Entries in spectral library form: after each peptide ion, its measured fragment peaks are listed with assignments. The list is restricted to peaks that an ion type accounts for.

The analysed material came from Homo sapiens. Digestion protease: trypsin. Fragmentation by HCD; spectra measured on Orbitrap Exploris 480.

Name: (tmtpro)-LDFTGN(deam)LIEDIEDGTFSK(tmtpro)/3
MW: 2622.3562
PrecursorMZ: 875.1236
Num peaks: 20
120.08 96 imm(F)
274.10 8 internal TGN(deam)
305.21 47 tag ion
358.16 13 internal IED
418.30 21 b1
451.32 76 y1
533.33 12 b2
538.35 50 y2
680.39 24 b3
685.42 24 y3
781.44 11 b4
786.47 17 y4
843.49 14 y5
953.49 100 b6
958.52 27 y6
1066.57 55 b7
1069.55 13 y7-H2O
1087.56 19 y7
1179.66 16 b8
1423.72 16 b10
Match confidence: 98%